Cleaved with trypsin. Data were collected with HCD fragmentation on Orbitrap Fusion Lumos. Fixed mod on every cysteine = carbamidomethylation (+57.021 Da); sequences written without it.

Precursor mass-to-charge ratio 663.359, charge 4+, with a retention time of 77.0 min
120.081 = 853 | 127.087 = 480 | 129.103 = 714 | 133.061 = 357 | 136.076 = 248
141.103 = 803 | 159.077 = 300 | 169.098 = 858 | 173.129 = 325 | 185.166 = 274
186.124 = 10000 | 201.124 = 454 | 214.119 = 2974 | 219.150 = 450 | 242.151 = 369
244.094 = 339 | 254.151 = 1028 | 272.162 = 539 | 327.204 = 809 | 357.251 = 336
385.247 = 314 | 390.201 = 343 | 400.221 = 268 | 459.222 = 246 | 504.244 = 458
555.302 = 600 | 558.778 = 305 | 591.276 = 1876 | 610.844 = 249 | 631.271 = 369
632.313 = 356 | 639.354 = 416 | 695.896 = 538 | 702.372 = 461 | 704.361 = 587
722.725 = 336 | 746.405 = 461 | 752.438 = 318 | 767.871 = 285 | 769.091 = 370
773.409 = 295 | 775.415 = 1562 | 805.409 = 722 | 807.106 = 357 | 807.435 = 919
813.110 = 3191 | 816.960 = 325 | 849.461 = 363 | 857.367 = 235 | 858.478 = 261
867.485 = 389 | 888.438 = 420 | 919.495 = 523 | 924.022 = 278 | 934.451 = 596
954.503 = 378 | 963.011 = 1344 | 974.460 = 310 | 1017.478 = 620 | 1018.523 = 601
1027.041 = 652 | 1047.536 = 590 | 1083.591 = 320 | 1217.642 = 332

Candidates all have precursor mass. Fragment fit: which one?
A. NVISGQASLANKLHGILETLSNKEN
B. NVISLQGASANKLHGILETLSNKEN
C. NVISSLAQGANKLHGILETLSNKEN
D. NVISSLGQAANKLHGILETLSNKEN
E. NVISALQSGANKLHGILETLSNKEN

Candidate E. b and y ion matches: 14 for A, 14 for B, 15 for C, 14 for D and 19 for E.

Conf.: 99%
Fragment matches: 133.061 is y1, 390.201 is y3, 504.244 is y4, 591.276 is y5, 704.361 is y6, 805.409 is y7, 934.451 is y8, 1047.536 is y9, 1217.642 is y11, 919.495 is y17++, 963.011 is y18++, 1027.041 is y19++, 1083.591 is y20++, 722.725 is y20+++, 746.405 is y21+++, 775.415 is y22+++, 813.110 is y23+++, 214.119 is b2, 327.204 is b3, 244.094 is y2-H2O, 954.503 is y18-NH3++, 1018.523 is y19-NH3++, 186.124 is a2, 159.077 is int SA, 173.129 is int IS-CO, 201.124 is int IS, 242.151 is int LQ, 254.151 is int ISA-H2O, 272.162 is int ISA, 385.247 is int ISAL, 400.221 is int SALQ, 459.222 is int SNKE